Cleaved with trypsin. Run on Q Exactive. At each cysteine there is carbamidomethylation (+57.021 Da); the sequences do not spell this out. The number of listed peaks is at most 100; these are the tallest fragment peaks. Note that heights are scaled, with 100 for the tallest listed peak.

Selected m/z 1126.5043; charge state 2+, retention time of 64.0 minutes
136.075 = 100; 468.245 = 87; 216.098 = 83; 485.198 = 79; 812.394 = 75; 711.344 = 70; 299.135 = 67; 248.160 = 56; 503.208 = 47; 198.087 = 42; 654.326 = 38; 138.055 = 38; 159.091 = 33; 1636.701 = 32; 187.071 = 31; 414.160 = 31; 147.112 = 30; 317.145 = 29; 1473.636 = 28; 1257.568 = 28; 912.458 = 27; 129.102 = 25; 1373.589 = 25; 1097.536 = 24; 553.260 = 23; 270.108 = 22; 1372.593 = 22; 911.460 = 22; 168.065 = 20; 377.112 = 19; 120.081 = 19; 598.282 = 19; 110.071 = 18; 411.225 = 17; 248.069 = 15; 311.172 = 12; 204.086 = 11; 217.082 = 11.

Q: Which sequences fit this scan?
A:
1. ADTNTIYTN(+0.98)CWVTGWGYTK (99%)

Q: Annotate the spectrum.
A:
m/z 147.112: y1 +K
m/z 248.160: y2 +T
m/z 411.225: y3 +Y
m/z 468.245: y4 +G
m/z 654.326: y5 +W
m/z 711.344: y6 +G
m/z 812.394: y7 +T
m/z 911.460: y8 +V
m/z 1097.536: y9 +W
m/z 1257.568: y10 +C
m/z 1372.593: y11 +N(+0.98)
m/z 1473.636: y12 +T
m/z 1636.701: y13 +Y
m/z 187.071: b2 +AD
m/z 503.208: b5 +TNT
m/z 129.102: y1-18
m/z 270.108: b3-18
m/z 485.198: b5-18
m/z 598.282: b6-18
m/z 198.087: int(TN-18)
m/z 216.098: int(TN)
m/z 217.082: int(DT)
m/z 299.135: int(TNT-18)
m/z 317.145: int(TNT)
m/z 377.112: int(TN(+0.98)C)
m/z 136.075: immonium Y
m/z 159.091: immonium W
m/z 1373.589: y11 13C

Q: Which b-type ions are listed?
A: b2 and b5.

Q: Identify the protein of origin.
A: Plasma kallikrein (Klkb1, P26262), residues 508 to 526.

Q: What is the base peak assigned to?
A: The m/z 136.075 peak is immonium Y, meaning the immonium ion of tyrosine.